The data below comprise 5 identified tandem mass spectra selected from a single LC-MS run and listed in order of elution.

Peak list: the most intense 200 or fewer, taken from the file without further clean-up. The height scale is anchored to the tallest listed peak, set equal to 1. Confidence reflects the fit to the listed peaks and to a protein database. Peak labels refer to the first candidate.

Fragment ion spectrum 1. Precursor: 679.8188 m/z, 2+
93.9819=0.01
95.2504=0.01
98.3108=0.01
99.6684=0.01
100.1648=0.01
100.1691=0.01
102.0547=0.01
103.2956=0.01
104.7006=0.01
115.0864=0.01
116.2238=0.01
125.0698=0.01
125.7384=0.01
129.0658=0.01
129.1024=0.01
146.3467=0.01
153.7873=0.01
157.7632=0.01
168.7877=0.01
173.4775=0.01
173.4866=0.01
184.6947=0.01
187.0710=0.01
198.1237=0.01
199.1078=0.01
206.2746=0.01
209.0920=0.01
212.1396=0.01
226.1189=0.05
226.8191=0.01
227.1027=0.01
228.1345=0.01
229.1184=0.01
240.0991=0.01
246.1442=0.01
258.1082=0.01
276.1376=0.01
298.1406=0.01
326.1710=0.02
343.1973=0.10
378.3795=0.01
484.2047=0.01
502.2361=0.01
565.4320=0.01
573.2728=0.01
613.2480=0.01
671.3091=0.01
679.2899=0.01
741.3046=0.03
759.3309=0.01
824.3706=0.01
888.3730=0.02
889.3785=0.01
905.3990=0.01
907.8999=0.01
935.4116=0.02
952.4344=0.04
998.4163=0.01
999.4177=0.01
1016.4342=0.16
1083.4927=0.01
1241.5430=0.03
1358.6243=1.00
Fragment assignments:
1358.6243: precursor
1016.4342: b9
343.1973: y3
952.4344: b9-64
1241.5430: b11
888.3730: b8
326.1710: y3-17
998.4163: b9-18
298.1406: int. PEA
671.3091: precursor-17(2+)
276.1376: b2
613.2480: int. PEAGEE
228.1345: y2-18
759.3309: b7
246.1442: y2
1083.4927: y10
573.2728: b5
229.1184: y2-17
484.2047: int. EEQP
212.1396: b2-64
502.2361: b4
258.1082: int. EAG
240.0991: int. EAG-18
102.0547: E immonium
999.4177: b9-18 13C
889.3785: b8 13C
Hits:
1) KM(ox)PEAGEEQPQV (0.90)
Cleavages seen: 8 of 11 | Order not shown by the fragments: K1-M2, P3-E4, G6-E7

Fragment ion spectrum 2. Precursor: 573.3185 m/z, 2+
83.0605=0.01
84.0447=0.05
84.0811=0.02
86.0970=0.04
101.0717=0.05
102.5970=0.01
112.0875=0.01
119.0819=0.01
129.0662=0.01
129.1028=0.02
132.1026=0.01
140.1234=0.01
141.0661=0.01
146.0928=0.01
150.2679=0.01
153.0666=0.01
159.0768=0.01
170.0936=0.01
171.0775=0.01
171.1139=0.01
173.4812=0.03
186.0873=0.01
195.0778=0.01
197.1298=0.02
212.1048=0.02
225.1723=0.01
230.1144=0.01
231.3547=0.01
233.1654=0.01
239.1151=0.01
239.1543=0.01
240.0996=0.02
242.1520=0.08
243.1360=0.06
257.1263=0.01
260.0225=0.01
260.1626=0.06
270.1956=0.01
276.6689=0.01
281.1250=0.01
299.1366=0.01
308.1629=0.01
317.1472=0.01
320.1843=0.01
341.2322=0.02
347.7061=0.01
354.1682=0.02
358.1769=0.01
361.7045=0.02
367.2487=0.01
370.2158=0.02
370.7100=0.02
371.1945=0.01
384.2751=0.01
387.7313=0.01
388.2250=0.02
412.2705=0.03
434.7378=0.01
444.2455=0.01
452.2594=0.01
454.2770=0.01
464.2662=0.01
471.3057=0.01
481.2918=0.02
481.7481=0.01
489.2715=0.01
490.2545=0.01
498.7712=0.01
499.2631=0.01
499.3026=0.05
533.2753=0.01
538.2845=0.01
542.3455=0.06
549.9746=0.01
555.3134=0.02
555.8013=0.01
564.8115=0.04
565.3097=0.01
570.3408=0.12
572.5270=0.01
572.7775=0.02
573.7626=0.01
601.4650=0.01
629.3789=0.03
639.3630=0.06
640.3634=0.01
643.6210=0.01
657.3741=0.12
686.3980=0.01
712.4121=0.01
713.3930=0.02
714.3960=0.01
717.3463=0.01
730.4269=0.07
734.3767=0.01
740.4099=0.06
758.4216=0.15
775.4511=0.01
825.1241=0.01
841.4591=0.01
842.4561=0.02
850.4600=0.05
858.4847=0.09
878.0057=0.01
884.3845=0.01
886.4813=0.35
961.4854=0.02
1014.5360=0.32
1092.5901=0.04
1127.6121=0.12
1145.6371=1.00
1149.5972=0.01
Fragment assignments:
1145.6371: precursor
886.4813: b9
1014.5360: b10
758.4216: b8
570.3408: b6
657.3741: b7
858.4847: a9
242.1520: y2-18
730.4269: a8
542.3455: a6
260.1626: y2
243.1360: y2-17
740.4099: b8-18
639.3630: b7-18
84.0447: Q-17 immonium
499.3026: b5
101.0717: Q immonium
564.8115: precursor-17(2+)
86.0970: L/I immonium
412.2705: b4
629.3789: a7
370.7100: b8-18(2+)
481.2918: b5-18
212.1048: int. TQ-18
341.2322: b3
388.2250: y3
132.1026: y1
471.3057: a5
498.7712: b10-18(2+)
257.1263: int. QQ
320.1843: b7-18(2+)
434.7378: b9-18(2+)
734.3767: y7
230.1144: int. TQ
358.1769: int. TQQ
371.1945: y3-17
499.2631: b10-17(2+)
276.6689: b6-18(2+)
717.3463: y7-17
112.0875: R-17 immonium
299.1366: int. STQ-18
384.2751: a4
489.2715: y4
159.0768: int. AS
270.1956: b2
317.1472: int. STQ
141.0661: int. AS-18
565.3097: precursor-17(2+) 13C
640.3634: b7-18 13C
Hits:
1) RLAASASTQQL (0.99)
Cleavages seen: 9 of 10 | Order not shown by the fragments: R1-L2

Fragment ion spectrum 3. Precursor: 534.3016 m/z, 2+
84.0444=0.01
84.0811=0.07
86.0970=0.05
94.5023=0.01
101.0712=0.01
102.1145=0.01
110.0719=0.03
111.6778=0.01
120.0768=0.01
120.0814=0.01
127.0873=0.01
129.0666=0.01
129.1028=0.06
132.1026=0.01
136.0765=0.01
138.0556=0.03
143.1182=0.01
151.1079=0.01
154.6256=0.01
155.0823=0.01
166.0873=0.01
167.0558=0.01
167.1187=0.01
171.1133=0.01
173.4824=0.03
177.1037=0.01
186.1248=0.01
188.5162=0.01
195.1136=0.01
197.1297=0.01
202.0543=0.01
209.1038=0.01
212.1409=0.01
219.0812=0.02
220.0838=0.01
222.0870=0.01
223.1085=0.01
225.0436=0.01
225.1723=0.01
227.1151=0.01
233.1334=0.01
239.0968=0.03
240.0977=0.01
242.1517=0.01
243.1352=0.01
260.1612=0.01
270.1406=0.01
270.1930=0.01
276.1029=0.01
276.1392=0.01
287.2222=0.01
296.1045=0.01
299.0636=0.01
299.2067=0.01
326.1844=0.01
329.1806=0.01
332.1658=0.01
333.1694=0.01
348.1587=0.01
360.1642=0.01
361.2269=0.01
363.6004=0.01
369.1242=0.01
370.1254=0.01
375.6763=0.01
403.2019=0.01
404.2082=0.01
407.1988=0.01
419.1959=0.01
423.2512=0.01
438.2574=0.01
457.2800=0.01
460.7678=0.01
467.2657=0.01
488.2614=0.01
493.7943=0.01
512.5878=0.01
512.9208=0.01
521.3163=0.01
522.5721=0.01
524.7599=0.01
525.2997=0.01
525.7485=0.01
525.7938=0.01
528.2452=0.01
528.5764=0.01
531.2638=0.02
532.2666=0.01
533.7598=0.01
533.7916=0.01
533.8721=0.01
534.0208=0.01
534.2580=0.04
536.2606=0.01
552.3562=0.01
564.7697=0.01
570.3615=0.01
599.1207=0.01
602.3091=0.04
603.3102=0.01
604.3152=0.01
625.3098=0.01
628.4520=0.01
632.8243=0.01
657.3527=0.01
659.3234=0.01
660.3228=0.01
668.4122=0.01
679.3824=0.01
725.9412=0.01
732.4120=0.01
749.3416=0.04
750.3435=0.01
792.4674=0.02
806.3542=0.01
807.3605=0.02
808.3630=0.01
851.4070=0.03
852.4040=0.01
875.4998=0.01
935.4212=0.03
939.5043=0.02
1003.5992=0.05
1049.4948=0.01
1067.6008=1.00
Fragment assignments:
1067.6008: precursor
84.0811: K-17 immonium
86.0970: L/I immonium
792.4674: y8
939.5043: y9
120.0814: F immonium
732.4120: b7
212.1409: b2-64
679.3824: y7
668.4122: b7-64
525.7938: precursor-17(2+)
166.0873: y1
223.1085: y2
875.4998: y9-64
604.3152: b6
276.1392: b2
423.2512: b8(2+)
521.3163: y5
525.2997: precursor-18(2+)
361.2269: a3
Hits:
1) KM(ox)LGTGKLGF (0.90)
Cleavages seen: 8 of 9 | Order not shown by the fragments: G4-T5

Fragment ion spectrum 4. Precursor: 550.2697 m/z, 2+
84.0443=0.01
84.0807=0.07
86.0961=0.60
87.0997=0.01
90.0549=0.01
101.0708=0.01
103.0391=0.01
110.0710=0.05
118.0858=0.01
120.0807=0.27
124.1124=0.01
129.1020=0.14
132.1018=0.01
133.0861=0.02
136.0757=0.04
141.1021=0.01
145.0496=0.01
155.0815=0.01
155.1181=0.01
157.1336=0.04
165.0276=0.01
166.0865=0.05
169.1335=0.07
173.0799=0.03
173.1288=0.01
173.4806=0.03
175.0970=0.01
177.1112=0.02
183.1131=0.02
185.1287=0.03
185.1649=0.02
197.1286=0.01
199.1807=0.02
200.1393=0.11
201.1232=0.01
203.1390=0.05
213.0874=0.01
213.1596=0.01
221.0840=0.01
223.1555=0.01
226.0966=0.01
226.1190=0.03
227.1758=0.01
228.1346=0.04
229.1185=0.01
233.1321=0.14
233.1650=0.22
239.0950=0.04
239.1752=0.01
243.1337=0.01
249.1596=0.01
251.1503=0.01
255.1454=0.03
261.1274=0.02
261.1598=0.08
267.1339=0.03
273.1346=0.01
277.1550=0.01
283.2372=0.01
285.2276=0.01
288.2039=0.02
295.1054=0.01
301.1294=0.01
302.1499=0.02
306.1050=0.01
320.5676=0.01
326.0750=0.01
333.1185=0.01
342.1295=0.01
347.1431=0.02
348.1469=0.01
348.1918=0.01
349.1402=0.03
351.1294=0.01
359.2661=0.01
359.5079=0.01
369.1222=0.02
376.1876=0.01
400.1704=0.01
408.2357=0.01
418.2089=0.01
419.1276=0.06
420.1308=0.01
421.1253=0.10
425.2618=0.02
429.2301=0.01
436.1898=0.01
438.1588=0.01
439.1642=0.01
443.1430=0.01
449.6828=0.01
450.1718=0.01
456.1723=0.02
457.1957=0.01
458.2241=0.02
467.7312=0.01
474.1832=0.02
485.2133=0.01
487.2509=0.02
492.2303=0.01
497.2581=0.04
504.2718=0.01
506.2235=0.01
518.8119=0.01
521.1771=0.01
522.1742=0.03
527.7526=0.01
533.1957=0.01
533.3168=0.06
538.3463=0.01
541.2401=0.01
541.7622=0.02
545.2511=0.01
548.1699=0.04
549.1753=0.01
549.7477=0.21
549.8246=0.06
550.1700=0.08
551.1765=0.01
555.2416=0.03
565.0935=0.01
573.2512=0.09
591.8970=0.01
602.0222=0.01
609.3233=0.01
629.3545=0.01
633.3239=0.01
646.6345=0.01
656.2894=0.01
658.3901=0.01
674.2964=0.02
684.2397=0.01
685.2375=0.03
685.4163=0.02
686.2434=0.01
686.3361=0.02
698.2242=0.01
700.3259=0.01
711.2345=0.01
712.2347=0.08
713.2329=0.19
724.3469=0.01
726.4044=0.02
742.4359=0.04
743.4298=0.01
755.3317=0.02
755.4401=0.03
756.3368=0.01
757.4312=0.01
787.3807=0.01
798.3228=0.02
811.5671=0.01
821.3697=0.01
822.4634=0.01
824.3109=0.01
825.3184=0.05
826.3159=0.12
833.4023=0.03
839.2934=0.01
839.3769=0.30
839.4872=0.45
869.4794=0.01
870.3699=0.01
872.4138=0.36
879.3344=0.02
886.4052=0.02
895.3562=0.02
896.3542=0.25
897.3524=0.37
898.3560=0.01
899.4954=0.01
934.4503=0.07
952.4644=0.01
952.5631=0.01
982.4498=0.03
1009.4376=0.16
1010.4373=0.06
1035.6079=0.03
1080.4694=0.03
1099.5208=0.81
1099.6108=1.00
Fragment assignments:
86.0961: L/I immonium
839.3769: y7
120.0807: F immonium
233.1650: a2
261.1598: b2
84.0807: K-17 immonium
934.4503: b8
166.0865: y1
833.4023: b7
267.1339: y2
474.1832: int. DDDK
458.2241: int. DDKV
541.7622: precursor-17(2+)
952.4644: y8
376.1876: b3
724.3469: y6
467.7312: b8(2+)
609.3233: y5
821.3697: y7-18
87.0997: L/I immonium 13C
348.1918: a3
Hits:
1) FIDDDKVTF (0.98)
Cleavages seen: 6 of 8 | Order not shown by the fragments: D5-V7
Probable second peptide in the scan: M(ox)LPGFLHRL, charge 2, m/z 550.31; its peaks: y1 132.1018, b2 261.1274, y2 288.2039, y3 425.2618, y4 538.3463, y5 685.4163, y6 742.4359, y7 839.4872

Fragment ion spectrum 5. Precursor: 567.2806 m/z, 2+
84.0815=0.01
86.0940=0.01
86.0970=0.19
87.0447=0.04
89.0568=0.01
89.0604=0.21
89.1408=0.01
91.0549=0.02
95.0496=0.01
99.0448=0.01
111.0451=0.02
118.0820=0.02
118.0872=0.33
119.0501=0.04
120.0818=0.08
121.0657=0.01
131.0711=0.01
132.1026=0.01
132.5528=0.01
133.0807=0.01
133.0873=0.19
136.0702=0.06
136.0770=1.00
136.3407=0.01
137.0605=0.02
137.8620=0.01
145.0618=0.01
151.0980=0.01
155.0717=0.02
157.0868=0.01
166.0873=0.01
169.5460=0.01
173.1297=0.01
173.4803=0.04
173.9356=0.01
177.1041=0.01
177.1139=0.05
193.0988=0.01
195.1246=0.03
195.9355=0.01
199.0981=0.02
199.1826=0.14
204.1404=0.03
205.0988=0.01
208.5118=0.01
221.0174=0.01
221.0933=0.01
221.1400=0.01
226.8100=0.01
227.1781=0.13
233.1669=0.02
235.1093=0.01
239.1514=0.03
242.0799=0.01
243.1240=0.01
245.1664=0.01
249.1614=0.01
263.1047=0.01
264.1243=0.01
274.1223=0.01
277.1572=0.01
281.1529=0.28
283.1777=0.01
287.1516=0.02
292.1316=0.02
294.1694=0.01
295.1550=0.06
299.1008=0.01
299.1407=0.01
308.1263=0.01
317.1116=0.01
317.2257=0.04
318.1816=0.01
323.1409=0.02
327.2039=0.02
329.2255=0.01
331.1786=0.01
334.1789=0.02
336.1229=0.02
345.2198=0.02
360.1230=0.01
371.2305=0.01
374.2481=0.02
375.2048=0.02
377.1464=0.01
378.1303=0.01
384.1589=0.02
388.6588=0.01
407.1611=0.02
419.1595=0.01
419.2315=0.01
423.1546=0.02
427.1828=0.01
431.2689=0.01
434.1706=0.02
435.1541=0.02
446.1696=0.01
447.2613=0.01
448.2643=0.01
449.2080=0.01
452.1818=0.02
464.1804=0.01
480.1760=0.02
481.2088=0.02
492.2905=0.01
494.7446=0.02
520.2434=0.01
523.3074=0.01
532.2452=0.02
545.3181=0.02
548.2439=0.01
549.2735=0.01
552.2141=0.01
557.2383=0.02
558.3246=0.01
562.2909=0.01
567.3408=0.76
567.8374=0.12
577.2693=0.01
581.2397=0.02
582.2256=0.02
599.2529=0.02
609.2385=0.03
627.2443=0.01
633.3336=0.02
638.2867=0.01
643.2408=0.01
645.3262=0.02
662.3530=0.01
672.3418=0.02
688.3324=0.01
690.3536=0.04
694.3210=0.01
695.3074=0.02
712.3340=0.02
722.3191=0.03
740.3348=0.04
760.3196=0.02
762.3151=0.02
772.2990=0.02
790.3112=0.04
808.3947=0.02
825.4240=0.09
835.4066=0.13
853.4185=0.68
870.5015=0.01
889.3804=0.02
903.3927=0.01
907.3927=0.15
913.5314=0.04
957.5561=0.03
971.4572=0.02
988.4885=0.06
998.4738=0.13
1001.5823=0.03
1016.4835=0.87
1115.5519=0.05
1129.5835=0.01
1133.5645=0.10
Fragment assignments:
136.0770: Y immonium
1016.4835: b9
853.4185: b8
118.0872: y1
281.1529: y2
86.0970: L/I immonium
907.3927: y8
199.1826: a2
835.4066: b8-18
998.4738: b9-18
227.1781: b2
1133.5645: precursor
825.4240: a8
120.0818: F immonium
988.4885: a9
690.3536: b7
760.3196: y7
672.3418: b7-18
336.1229: int. DGY
889.3804: y8-18
633.3336: b6
407.1611: int. FGSD
292.1316: int. FGS
374.2481: b3
423.1546: int. SDGY
384.1589: int. GYY
221.0933: int. GY
205.0988: int. FG
274.1223: int. FGS-18
193.0988: int. GY-28
431.2689: b4
177.1041: int. FG-28
317.1116: int. GSDG
145.0618: int. GS
Hits:
1) LLFGSDGYYV (0.99)
Cleavages seen: 7 of 9 | Order not shown by the fragments: S5-D6

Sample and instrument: The origin of the sample is Homo sapiens. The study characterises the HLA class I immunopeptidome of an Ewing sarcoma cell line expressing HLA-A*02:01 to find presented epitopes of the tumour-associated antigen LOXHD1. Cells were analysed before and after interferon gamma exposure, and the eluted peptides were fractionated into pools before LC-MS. Experimental condition: run type: fraction series; strain: SK-N-MC expressing HLA-A*02:01; material: cells; health: Ewing sarcoma; treatment: untreated; extract: HLA class I peptides (bb7.2 immunoprecipitation); fraction: 2. Enzyme: none (no digestion step). Data acquired on Orbitrap Fusion.